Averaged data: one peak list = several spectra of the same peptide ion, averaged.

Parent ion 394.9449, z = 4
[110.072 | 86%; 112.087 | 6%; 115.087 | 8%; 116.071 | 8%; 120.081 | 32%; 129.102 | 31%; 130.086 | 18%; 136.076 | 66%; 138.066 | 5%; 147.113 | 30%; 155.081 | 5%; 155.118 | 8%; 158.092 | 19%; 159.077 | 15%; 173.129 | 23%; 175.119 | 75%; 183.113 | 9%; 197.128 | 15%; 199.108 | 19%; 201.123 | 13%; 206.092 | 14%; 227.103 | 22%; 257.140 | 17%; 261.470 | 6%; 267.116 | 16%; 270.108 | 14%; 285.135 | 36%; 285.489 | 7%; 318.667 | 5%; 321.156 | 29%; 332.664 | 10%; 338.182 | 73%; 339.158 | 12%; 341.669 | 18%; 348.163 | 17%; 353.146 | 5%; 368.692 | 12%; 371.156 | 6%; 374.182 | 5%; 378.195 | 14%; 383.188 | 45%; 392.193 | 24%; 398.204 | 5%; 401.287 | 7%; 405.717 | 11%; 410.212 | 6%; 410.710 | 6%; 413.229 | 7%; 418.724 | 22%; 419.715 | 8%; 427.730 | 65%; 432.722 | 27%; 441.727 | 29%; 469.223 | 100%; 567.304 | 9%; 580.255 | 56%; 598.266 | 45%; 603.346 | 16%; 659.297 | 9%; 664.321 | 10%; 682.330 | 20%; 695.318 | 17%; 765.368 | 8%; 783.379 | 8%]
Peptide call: HFKPGDTVPEMYR
Reliability: 0.99
Lower-ranked matches: -
PTMs: none
Formula: C71H105N19O20S
Bond coverage: 10 of 12
Species: Escherichia coli
Residues the ladder does not order: H1-F2, P4-G5
Marked peaks:
  110.07 imm. H
  112.09 imm. R-NH3
  120.08 imm. F
  136.08 imm. Y
  155.08 internal PG
  158.09 y1-NH3
  173.13 internal TV-CO
  175.12 y1
  183.11 internal TV-H2O
  197.13 internal VP
  199.11 internal PE-CO
  201.12 internal TV
  227.10 internal PE
  257.14 a2
  270.11 internal PGD
  285.14 b2
  321.16 y2-NH3
  332.66 b6-H2O^2
  338.18 y2
  339.16 y5-H2O^2
  341.67 b6^2
  348.16 y5^2
  371.16 internal PGDT
  383.19 b7-H2O^2
  392.19 b7^2
  398.20 internal KPGD
  413.23 b3
  432.72 b8-H2O^2
  441.73 b8^2
  469.22 y3
  567.30 b5
  580.26 y4-H2O
  598.27 y4
  664.32 b6-H2O
  682.33 b6
  695.32 y5
  765.37 b7-H2O
  783.38 b7

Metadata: Organism of origin: Escherichia coli. Peptide fragmentation: HCD.